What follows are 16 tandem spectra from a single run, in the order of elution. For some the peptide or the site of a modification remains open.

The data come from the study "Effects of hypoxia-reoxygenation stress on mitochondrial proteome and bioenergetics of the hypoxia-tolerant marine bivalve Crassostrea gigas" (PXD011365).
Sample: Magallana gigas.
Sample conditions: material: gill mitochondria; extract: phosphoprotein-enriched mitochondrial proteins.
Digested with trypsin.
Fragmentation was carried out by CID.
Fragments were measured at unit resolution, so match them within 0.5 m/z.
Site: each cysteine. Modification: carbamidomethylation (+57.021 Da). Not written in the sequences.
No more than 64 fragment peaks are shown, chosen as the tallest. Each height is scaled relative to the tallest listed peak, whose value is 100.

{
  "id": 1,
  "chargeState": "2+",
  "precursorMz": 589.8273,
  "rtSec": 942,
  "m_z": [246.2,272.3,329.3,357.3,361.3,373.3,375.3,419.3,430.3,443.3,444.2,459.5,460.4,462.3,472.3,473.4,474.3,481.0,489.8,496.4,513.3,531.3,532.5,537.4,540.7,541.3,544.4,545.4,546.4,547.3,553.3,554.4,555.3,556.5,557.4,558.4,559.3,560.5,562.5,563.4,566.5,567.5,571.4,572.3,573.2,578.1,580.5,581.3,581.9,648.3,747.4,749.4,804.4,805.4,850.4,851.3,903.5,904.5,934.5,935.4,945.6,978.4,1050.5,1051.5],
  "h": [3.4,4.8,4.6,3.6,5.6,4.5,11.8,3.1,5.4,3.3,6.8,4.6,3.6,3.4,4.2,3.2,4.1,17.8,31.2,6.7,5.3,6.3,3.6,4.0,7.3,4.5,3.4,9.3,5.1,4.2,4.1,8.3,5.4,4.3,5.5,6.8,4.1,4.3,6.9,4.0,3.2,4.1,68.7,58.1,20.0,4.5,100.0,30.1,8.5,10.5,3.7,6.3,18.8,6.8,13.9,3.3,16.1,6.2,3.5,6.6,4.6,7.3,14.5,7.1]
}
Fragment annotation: {"precursor-18(2+)": 580.5, "y8": 804.4, "y9": 903.5, "y10": 1050.5, "b3": 375.3, "y10+i": 1051.5, "y8+i": 805.4, "b6-18": 558.4, "y9+i": 904.5, "b9": 945.6, "y3-18": 329.3, "b5-17": 472.3, "y7": 747.4, "b3-18": 357.3}
Proposed sequence: KFVGGSQQISK, very likely
Modified residues: none
Residues whose order the peaks leave open: G5-I9, S10-K11

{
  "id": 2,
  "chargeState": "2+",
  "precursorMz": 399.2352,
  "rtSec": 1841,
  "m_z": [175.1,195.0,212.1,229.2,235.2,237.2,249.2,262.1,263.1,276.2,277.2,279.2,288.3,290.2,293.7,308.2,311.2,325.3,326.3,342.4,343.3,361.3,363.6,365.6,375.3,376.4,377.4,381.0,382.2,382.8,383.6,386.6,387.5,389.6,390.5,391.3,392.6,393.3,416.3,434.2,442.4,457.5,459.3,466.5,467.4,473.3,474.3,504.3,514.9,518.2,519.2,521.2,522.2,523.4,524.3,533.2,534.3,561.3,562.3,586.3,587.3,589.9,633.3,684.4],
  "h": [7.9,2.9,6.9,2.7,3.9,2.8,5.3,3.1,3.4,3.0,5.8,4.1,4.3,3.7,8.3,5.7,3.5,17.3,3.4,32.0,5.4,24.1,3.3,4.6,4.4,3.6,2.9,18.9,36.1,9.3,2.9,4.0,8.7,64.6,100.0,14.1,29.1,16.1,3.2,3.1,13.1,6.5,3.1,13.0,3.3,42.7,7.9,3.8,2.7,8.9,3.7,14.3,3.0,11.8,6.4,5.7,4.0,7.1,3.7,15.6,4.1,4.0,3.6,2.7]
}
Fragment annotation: {"precursor-18(2+)": 390.5, "y4": 473.3, "b4": 382.2, "y6(2+)": 342.4, "b3": 325.3, "y5": 586.3, "y5(2+)": 293.7, "y1": 175.1, "y4+i": 474.3, "b2": 212.1, "b3-17": 308.2, "y2": 288.3, "y5+i": 587.3, "y3": 416.3, "b2-17": 195.0}
Proposed sequence: NPIGQIR, near certain
Modified residues: none
Residues whose order the peaks leave open: none

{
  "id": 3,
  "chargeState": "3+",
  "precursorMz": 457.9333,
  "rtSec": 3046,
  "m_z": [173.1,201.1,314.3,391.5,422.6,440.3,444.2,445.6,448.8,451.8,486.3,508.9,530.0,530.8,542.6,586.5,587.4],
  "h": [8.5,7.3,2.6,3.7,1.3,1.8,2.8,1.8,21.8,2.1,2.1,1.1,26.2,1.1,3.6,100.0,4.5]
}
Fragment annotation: {"y11(2+)": 586.5, "y10(2+)": 530.0, "a2": 173.1, "b2": 201.1, "y11(3+)": 391.5, "b3": 314.3, "y9(2+)": 486.3}
Proposed sequence: SLISEGVSVKPQK, very likely
Modified residues: none
Residues whose order the peaks leave open: S1-L2, E5-K13

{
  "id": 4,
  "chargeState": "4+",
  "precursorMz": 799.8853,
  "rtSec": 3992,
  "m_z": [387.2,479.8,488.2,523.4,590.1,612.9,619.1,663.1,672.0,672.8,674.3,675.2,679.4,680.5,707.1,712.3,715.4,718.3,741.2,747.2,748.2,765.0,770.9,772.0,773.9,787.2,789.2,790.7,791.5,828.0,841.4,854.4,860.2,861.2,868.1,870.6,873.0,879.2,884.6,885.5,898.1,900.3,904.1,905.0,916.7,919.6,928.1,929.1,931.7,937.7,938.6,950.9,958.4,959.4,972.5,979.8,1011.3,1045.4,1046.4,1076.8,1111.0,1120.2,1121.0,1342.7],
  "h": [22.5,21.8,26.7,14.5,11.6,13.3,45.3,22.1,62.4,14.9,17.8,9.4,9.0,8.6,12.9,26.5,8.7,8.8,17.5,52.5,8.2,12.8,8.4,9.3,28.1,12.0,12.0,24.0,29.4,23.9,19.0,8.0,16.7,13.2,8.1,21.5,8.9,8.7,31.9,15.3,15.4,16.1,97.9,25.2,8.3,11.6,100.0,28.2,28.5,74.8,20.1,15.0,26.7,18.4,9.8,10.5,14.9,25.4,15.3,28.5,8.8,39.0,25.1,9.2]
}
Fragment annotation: {"b18(2+)": 928.1, "b26(3+)": 904.1, "b27(3+)": 937.7, "y12(2+)": 672.0, "b22(3+)": 747.2, "b18(3+) or y5": 619.1, "b22(2+)": 1120.2, "b17(2+)": 884.6, "b21(2+)": 1076.8, "y4": 488.2, "y8": 958.4, "y9": 1045.4, "b16(2+)": 828.0, "y3": 387.2, "y8(2+)": 479.8, "y8+i": 959.4, "y9+i": 1046.4, "y9(2+)": 523.4, "y14(2+)": 772.0, "y12": 1342.7, "y16(2+)": 873.0, "b22-18(2+)": 1111.0, "y13(2+)": 715.4}
Proposed sequence: NKIPVHSDSGSTTQSDLSPSLSPQNMTPDR, very likely
Modified residues: none
Residues whose order the peaks leave open: N1-Q14, S15-D16, P19-L21, P23-M26, P28-R30

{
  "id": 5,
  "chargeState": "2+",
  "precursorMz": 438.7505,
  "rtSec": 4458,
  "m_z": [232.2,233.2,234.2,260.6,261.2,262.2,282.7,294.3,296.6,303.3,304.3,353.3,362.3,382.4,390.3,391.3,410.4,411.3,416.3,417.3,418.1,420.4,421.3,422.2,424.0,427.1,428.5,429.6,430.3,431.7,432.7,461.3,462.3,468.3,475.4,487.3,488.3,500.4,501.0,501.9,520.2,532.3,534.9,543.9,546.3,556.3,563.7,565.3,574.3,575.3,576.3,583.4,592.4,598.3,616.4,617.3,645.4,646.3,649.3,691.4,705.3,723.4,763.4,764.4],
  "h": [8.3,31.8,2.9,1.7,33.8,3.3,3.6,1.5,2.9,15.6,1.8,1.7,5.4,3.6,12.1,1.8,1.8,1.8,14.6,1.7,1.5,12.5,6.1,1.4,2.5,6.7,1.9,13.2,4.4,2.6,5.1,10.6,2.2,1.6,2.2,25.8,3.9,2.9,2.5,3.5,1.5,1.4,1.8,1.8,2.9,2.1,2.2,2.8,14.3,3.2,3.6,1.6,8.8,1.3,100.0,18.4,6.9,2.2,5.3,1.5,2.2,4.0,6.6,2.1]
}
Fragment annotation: {"y6": 616.4, "b2": 261.2, "a2": 233.2, "y5": 487.3, "y6+i": 617.3, "y3": 303.3, "y4": 416.3, "b5": 574.3, "precursor-18(2+)": 429.6, "b3": 390.3, "b4": 461.3, "y2": 232.2, "b6": 645.4, "y7": 763.4, "a3": 362.3, "y5+i": 488.3, "b5+i": 575.3, "a5": 546.3, "b4+i": 462.3, "b6+i": 646.3, "b5-18": 556.3, "y7+i": 764.4, "b3+i": 391.3, "y4+i": 417.3}
Proposed sequence: IFEALAGR, near certain
Modified residues: none
Taxon: Magallana gigas
Residues whose order the peaks leave open: G7-R8

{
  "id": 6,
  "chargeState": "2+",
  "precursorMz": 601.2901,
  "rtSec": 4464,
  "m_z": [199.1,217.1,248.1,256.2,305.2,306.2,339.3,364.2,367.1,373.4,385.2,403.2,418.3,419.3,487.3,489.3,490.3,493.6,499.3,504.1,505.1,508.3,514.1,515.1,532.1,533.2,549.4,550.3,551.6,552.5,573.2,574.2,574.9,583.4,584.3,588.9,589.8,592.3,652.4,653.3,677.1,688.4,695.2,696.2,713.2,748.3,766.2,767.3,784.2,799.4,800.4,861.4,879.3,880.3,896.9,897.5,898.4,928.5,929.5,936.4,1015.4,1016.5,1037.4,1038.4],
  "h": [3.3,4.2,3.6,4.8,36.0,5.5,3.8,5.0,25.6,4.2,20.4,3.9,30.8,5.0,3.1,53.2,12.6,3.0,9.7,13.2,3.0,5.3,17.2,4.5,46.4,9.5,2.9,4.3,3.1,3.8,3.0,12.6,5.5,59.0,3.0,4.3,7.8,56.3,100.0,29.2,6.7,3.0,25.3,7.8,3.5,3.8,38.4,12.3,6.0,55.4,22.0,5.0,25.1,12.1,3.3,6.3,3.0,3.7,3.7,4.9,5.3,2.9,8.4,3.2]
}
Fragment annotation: {"y6": 652.4, "precursor-18(2+)": 592.3, "y7": 799.4, "y5": 489.3, "b5-18": 532.1, "b7-18": 766.2, "y3": 305.2, "y4": 418.3, "y6+i": 653.3, "b6-18": 695.2, "b8-18": 879.3, "y7+i": 800.4, "b4-18": 385.2, "y5+i": 490.3, "b7-18+i": 767.3, "b8-18+i": 880.3, "y9-18(2+)": 499.3, "b5-18+i": 533.2, "b10-18": 1037.4, "b6-18+i": 696.2, "b8": 897.5, "b7": 784.2, "y9(2+)": 508.3, "y9": 1015.4, "y4+i": 419.3, "b9-18": 936.4, "b3-18": 256.2, "b5": 550.3, "b4": 403.2, "y8": 928.5, "y2": 248.1, "b6": 713.2, "b10-18+i": 1038.4, "b8+i": 898.4, "y9+i": 1016.5}
Proposed sequence: EGSEFYALGTK, near certain
Modified residues: none
Residues whose order the peaks leave open: E1-G2, T10-K11

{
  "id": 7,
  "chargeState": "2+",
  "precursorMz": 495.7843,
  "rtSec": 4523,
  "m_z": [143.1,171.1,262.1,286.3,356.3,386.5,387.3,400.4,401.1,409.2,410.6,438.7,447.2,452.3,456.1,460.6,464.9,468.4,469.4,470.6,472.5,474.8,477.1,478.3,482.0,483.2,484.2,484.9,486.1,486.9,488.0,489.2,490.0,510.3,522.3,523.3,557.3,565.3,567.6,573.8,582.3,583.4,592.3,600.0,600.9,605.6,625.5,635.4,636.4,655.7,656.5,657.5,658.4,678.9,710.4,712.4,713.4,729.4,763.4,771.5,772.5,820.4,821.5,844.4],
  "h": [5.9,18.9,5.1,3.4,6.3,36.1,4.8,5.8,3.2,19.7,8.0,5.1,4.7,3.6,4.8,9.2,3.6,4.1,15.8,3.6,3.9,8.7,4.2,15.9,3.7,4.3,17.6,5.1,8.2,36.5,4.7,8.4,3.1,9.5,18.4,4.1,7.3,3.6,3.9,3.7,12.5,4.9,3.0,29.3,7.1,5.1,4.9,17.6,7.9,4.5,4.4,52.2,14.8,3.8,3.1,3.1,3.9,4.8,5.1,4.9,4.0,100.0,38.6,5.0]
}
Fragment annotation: {"y7": 820.4, "y7+i": 821.5, "precursor-18(2+)": 486.9, "y3": 409.2, "b2": 171.1, "y4": 522.3, "y5": 635.4, "b5": 469.4, "b6": 582.3, "y8(2+)": 460.6, "y5+i": 636.4, "b4": 356.3, "a2": 143.1, "y2": 262.1, "y6": 763.4, "b8": 844.4, "b6+i": 583.4, "b7": 729.4, "y4+i": 523.3, "b6-17": 565.3, "b5-17": 452.3, "b7-17": 712.4}
Proposed sequence: AVGQILFDK, near certain
Modified residues: none
Residues whose order the peaks leave open: none

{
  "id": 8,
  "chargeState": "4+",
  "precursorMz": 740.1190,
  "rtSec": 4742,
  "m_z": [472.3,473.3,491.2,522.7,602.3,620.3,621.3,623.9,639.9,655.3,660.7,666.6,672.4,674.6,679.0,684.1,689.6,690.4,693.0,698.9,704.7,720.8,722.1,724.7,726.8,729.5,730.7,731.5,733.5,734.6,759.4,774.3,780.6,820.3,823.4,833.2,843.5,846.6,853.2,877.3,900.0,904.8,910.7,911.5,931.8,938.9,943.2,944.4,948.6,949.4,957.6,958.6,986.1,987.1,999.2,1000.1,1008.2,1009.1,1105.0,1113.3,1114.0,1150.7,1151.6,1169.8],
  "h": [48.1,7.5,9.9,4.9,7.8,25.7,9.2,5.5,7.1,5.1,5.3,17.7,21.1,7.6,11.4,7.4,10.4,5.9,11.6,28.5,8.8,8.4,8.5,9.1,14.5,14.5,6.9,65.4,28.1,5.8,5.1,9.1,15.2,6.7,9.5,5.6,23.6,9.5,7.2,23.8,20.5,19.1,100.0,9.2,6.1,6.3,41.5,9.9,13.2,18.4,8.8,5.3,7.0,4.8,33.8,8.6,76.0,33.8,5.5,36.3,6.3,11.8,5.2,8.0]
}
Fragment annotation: {"y24(3+)": 910.7, "b18(2+)": 1008.2, "y8(2+)": 472.3, "b20(2+)": 1113.3, "b18-18(2+)": 999.2, "y6": 733.5, "y5": 620.3, "b16(2+)": 900.0, "b17-18(2+)": 948.6, "y4": 491.2, "b22(3+)": 823.4, "y7": 846.6, "y5+i": 621.3, "b17(2+)": 957.6, "b21(2+)": 1169.8, "y5-18": 602.3, "y6+i": 734.6}
Proposed sequence: IDTTATLENEKRPEAEDTPLLEQTDK, very likely
Modified residues: none
Residues whose order the peaks leave open: I1-D2, T3-E16, Q23-K26

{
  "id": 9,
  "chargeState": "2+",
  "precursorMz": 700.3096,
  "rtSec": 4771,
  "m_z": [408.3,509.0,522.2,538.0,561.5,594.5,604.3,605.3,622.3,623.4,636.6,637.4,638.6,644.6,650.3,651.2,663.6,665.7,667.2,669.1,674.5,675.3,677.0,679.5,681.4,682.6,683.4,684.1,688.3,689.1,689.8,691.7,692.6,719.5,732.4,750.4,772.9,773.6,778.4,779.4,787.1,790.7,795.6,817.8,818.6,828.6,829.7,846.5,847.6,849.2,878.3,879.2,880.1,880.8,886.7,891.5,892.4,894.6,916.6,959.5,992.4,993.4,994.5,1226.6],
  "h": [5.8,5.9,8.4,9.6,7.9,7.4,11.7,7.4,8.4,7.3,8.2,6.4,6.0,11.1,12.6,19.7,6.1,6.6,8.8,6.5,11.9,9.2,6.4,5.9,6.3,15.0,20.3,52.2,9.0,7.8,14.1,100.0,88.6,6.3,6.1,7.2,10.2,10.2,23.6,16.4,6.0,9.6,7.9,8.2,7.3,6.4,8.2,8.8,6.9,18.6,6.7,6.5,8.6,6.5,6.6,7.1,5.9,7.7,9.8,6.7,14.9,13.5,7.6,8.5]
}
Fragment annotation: {"precursor-18(2+)": 691.7, "y6": 778.4, "y8": 992.4, "y5": 650.3, "b5-18": 604.3, "y4": 522.2, "b5": 622.3, "y9(2+)": 561.5, "b6": 750.4, "y7": 891.5, "b7": 878.3, "b6-18": 732.4, "b3": 408.3}
Proposed sequence: DYETLQQDMTR, near certain
Modified residues: none
Residues whose order the peaks leave open: D1-Y2, D8-R11

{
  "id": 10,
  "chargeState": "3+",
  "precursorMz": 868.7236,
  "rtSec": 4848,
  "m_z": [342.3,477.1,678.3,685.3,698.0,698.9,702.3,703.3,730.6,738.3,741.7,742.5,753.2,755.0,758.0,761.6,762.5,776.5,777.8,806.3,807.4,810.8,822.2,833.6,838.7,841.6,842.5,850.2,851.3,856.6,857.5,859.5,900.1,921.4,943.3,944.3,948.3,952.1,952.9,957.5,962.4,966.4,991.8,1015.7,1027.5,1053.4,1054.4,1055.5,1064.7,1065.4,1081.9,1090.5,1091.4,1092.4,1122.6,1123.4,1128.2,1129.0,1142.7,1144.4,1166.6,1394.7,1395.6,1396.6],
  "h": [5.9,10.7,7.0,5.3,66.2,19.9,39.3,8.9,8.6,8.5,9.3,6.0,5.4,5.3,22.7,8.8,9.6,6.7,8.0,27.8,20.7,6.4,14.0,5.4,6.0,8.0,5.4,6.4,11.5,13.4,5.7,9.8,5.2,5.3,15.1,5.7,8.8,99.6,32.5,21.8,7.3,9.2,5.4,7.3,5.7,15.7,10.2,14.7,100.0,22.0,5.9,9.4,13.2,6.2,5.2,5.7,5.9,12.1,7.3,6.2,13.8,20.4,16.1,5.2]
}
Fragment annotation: {"y18(2+)": 1064.7, "y16(2+)": 952.1, "b6": 702.3, "y7": 806.3, "y13(2+)": 758.0, "y9": 1053.4, "y18-18(2+)": 1055.5, "y14(2+)": 822.2, "y10": 1166.6, "b19(2+)": 1091.4, "b4": 477.1, "y9+i": 1054.4, "b9": 1090.5, "y8": 966.4, "b6+i": 703.3, "b16(2+) or y8-18": 948.3, "b8": 962.4, "b14-18(2+)": 810.8, "b6-17": 685.3}
Proposed sequence: GQYQPQPYQTSCISCPANTFTR, very likely
Modified residues: only the fixed ones
Residues whose order the peaks leave open: G1-Q4, P5-Q6, P7-Y8, T10-C12, P16-T19, F20-R22

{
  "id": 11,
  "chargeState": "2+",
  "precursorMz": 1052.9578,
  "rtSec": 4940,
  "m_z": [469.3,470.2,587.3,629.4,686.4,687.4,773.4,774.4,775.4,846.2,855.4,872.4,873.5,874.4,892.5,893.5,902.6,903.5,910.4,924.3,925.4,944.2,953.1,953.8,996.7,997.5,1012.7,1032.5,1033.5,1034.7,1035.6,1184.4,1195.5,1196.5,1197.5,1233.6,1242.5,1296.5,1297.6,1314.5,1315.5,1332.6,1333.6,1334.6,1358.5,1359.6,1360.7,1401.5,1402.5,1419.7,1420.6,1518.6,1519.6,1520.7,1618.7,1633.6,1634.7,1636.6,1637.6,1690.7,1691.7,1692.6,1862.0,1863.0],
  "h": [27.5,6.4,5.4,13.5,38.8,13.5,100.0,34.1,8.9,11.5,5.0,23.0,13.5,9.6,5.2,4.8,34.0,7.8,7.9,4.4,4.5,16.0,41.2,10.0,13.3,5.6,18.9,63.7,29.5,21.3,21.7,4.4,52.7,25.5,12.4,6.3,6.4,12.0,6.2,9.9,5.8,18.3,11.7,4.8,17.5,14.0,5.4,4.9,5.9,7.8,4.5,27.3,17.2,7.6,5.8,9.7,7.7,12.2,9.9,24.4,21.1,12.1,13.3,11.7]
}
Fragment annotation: {"y7": 773.4, "y9": 1032.5, "y10": 1195.5, "y16(2+)": 953.1, "y6": 686.4, "y7+i": 774.4, "y15(2+)": 902.6, "y9+i": 1033.5, "y4": 469.3, "y12": 1518.6, "y10+i": 1196.5, "y14": 1690.7, "y8": 872.4, "y14+i": 1691.7, "b11": 1332.6, "y11": 1358.5, "y12+i": 1519.6, "y11+i": 1359.6, "y8+i": 873.5, "y6+i": 687.4, "y5": 629.4, "y17(2+)": 996.7, "b14": 1636.6, "b11+i": 1333.6, "y14(2+)": 846.2, "b11-18": 1314.5, "b14+i": 1637.6, "y13": 1633.6, "b8": 910.4, "b12": 1419.7, "y13+i": 1634.7, "y4+i": 470.2, "b10": 1233.6, "b12-17": 1402.5, "b14-18": 1618.7, "b6": 587.3, "b8-18": 892.5, "y8-17": 855.4, "b12-18": 1401.5, "b12+i": 1420.6}
Proposed sequence: ISTLGDCYYCVSGCPQPK, near certain
Modified residues: only the fixed ones
Residues whose order the peaks leave open: P15-K18

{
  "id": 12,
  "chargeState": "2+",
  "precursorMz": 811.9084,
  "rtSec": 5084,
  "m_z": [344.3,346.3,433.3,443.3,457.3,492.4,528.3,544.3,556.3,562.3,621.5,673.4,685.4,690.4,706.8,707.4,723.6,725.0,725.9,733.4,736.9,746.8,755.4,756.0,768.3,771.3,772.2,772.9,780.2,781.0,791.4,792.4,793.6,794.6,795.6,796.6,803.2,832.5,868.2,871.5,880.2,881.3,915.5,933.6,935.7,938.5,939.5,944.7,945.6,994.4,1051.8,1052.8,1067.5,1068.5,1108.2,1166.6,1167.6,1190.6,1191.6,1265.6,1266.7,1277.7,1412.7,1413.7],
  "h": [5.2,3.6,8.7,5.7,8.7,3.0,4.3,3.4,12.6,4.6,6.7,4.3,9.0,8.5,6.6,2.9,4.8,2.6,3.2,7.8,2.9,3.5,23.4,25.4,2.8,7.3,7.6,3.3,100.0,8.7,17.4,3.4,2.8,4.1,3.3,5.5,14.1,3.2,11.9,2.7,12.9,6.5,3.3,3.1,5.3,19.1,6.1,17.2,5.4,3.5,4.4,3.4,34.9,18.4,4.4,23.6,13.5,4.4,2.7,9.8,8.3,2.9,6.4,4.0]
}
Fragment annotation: {"y9": 1067.5, "y10": 1166.6, "y13(2+)": 755.4, "y8": 938.5, "y9+i": 1068.5, "y7": 791.4, "precursor-18(2+)": 803.2, "y10+i": 1167.6, "b5": 556.3, "y11": 1265.6, "b6": 685.4, "y4": 433.3, "b4": 457.3, "y6": 690.4, "y11+i": 1266.7, "y12": 1412.7, "y8+i": 939.5, "y5": 562.3, "b10": 1190.6, "a5": 528.3, "y6-17": 673.4, "y12+i": 1413.7, "y3": 346.3, "y7+i": 792.4, "y5-18": 544.3, "b8-18": 915.5, "b7": 832.5, "b8": 933.6, "b11": 1277.7, "b10+i": 1191.6}
Proposed sequence: LPM[+15.9949]VVEFTQESAQK, near certain
Modified residues: oxidation on M3
Residues whose order the peaks leave open: A12-K14

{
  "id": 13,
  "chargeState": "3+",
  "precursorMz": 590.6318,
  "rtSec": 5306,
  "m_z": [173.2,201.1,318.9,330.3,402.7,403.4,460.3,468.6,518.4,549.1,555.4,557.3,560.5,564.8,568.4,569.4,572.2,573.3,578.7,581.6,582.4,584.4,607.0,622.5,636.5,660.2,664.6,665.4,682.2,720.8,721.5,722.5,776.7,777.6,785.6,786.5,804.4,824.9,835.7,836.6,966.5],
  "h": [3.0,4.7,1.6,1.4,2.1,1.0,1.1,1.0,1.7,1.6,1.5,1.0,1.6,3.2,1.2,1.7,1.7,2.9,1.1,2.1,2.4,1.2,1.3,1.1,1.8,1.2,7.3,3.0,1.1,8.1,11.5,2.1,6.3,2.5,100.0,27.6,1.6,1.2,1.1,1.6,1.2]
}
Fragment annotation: {"y14(2+)": 785.6, "y13(2+) or b14-18(2+)": 720.8, "y12(2+)": 664.6, "y14-18(2+)": 776.7, "b2": 201.1, "a2": 173.2}
Proposed sequence: TVELDDYLGGAPVQHR, very likely
Modified residues: none
Residues whose order the peaks leave open: T1-V2, E3-L4, D5-R16

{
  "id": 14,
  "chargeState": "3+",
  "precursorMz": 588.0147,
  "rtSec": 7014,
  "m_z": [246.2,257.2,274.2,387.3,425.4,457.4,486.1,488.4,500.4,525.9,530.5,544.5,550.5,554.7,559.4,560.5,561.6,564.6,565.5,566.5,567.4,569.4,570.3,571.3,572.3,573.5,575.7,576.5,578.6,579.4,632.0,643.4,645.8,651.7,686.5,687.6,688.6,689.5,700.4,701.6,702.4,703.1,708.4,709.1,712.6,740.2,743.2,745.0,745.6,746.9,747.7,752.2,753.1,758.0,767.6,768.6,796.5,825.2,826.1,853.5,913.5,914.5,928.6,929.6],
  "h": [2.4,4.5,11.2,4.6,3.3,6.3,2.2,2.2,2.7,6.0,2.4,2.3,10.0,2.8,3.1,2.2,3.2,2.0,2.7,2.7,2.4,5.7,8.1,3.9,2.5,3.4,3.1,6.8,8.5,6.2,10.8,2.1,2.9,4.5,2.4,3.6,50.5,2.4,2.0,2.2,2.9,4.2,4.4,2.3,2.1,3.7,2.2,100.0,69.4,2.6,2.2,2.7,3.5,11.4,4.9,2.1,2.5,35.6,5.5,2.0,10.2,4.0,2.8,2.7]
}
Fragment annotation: {"y13(2+)": 745.0, "y12(2+)": 688.6, "y14(2+)": 825.2, "b2": 274.2, "y11(2+)": 632.0, "y8": 913.5, "y14(3+)": 550.5, "b3": 387.3, "y8+i": 914.5, "y6": 687.6, "b4": 500.4, "a2": 246.2, "b6": 712.6}
Proposed sequence: ICILVLHPESLQVLK, near certain
Modified residues: only the fixed ones
Residues whose order the peaks leave open: V5-L6, P8-E9, S10-K15

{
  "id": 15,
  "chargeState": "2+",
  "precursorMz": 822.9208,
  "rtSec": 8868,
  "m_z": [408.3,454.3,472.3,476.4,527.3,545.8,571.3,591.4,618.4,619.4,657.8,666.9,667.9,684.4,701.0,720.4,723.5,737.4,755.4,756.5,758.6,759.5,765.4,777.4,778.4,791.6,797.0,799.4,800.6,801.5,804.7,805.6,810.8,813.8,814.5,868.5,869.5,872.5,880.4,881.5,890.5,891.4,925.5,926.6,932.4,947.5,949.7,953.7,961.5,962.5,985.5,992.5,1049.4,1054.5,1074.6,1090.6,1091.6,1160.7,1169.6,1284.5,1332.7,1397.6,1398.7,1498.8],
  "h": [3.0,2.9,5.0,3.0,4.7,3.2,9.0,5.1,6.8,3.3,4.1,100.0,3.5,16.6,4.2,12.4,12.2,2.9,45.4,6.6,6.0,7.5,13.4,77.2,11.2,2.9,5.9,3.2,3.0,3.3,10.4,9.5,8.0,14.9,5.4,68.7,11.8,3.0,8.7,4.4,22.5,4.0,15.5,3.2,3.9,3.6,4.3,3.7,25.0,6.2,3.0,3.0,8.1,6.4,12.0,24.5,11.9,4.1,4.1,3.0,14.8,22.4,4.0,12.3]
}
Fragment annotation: {"y7": 777.4, "b9": 868.5, "b8": 755.4, "y9": 961.5, "y8": 890.5, "b14": 1397.6, "b7": 684.4, "b10": 925.5, "precursor-18(2+)": 813.8, "y6": 720.4, "b15": 1498.8, "y10": 1074.6, "b9+i": 869.5, "y7+i": 778.4, "b6": 571.3, "y7-18": 759.5, "b8+i": 756.5, "b11": 1054.5, "y9+i": 962.5, "y15(2+)": 758.6, "y5": 591.4, "b5": 472.3, "b12": 1169.6, "y8+i": 891.4, "b14+i": 1398.7, "b10+i": 926.6, "y8-18": 872.5, "y4": 476.4, "b13": 1284.5, "b8-18": 737.4, "b5-18": 454.3}
Proposed sequence: [+42.0106]-SGGLDVLALGEDDITK, near certain
Modified residues: acetylation on the N-terminus
Residues whose order the peaks leave open: G2-D5

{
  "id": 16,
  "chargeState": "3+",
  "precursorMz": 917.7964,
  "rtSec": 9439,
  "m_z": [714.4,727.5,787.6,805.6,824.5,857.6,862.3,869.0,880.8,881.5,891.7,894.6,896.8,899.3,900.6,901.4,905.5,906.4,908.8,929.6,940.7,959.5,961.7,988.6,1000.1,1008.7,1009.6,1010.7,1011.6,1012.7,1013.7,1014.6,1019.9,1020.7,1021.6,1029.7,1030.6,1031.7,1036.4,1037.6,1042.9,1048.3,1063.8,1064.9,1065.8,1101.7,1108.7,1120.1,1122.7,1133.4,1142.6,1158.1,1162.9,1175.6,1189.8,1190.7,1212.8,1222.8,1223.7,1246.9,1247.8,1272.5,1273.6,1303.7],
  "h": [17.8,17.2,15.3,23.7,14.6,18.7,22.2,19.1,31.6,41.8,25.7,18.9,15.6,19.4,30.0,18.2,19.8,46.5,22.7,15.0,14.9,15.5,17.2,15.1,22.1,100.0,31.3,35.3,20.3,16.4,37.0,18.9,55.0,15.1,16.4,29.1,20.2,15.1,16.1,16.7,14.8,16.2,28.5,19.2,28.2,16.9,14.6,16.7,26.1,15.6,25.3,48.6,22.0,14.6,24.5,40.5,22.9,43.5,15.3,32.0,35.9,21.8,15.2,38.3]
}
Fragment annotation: {"y17(2+)": 1019.9, "b21(2+)": 1246.9, "y9": 1029.7, "y10": 1142.6, "b13(2+)": 805.6, "y9+i": 1030.6, "y6": 727.5}
Proposed sequence: YFNDSSPFYQTQMLTNSLQILLK, toss-up